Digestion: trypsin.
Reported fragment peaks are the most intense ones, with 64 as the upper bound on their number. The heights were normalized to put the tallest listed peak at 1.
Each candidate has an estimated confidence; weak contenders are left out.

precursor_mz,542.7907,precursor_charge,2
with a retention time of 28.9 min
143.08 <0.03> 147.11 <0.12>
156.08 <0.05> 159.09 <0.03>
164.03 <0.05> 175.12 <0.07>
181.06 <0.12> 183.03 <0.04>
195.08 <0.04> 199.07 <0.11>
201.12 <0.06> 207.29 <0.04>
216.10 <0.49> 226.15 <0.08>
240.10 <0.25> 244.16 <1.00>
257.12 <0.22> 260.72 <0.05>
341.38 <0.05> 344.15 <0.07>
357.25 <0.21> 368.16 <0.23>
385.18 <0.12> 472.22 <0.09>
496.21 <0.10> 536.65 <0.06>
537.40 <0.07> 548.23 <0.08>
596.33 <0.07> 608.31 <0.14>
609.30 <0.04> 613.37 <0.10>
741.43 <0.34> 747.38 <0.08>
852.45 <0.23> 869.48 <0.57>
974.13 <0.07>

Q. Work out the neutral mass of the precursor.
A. 1083.567 Da, which is the difference m/z − 1.00728 multiplied by 2.

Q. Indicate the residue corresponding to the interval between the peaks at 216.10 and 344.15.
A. The spacing comes out at 128.05. That corresponds to glutamine (Q), residue mass 128.06.

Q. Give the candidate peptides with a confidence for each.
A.
* SQQQQQLPK, near certain

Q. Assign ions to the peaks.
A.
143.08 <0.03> [n/a] 147.11 <0.12> [y1]
156.08 <0.05> [n/a] 159.09 <0.03> [n/a]
164.03 <0.05> [n/a] 175.12 <0.07> [n/a]
181.06 <0.12> [n/a] 183.03 <0.04> [n/a]
195.08 <0.04> [n/a] 199.07 <0.11> [b2-NH3]
201.12 <0.06> [n/a] 207.29 <0.04> [n/a]
216.10 <0.49> [b2] 226.15 <0.08> [y2-H2O]
240.10 <0.25> [n/a] 244.16 <1.00> [y2]
257.12 <0.22> [int(QQ)] 260.72 <0.05> [n/a]
341.38 <0.05> [n/a] 344.15 <0.07> [b3]
357.25 <0.21> [y3] 368.16 <0.23> [n/a]
385.18 <0.12> [int(QQQ)] 472.22 <0.09> [b4]
496.21 <0.10> [n/a] 536.65 <0.06> [n/a]
537.40 <0.07> [n/a] 548.23 <0.08> [n/a]
596.33 <0.07> [y5-NH3] 608.31 <0.14> [n/a]
609.30 <0.04> [n/a] 613.37 <0.10> [y5]
741.43 <0.34> [y6] 747.38 <0.08> [n/a]
852.45 <0.23> [y7-NH3] 869.48 <0.57> [y7]
974.13 <0.07> [n/a]

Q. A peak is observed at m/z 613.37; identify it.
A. m/z 613.37 is due to y5, that is, the last 5 residues (QQLPK), charge 1+.